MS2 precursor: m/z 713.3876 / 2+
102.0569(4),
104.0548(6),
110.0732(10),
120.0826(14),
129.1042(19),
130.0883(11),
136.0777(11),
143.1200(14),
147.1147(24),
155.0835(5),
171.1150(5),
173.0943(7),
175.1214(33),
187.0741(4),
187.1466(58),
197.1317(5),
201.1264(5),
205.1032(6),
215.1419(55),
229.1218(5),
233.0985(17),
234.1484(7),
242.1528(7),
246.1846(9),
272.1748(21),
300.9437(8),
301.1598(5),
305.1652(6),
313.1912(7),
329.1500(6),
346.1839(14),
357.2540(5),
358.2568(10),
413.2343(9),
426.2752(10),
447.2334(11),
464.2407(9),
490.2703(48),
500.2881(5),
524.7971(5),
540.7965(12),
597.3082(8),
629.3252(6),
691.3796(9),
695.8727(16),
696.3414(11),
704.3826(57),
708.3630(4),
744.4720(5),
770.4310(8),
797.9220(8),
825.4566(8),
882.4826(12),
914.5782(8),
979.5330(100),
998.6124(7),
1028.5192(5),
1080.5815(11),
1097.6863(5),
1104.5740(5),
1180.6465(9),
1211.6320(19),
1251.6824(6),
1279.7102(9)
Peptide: TIMTPGPVEVEPR
Certainty: 99%
Formula: C62H104N16O20S
Explained intensity: 61%
Cleavages seen: 8 of 12
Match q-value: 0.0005
Neutral mass: 1424.761 Da
Order taken from the database: T1-I2, P7-E9, V10-E11
Fragment matches: 102.0569 -> E immonium | 104.0548 -> M immonium | 155.0835 -> int PG | 175.1214 -> y1 | 187.1466 -> a2 | 197.1317 -> b2-H2O | 201.1264 -> int VE-CO | 205.1032 -> int MT-CO | 215.1419 -> b2 | 229.1218 -> int VE | 233.0985 -> int MT | 272.1748 -> y2 | 346.1839 -> b3 | 413.2343 -> y7 2+ | 447.2334 -> b4 | 490.2703 -> y9 2+ | 500.2881 -> y4 | 540.7965 -> y10 2+ | 597.3082 -> y11-H2O 2+ | 704.3826 -> precursor-H2O 2+ | 825.4566 -> y7 | 882.4826 -> y8 | 979.5330 -> y9 | 1080.5815 -> y10 | 1211.6320 -> y11

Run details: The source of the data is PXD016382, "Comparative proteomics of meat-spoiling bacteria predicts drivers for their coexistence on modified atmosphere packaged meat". Conditions of this sample: material: bacterial cells; medium: meat simulation medium; time: exponential growth phase. Peptides were produced with trypsin as the protease. Acquired on Q Exactive HF-X with HCD.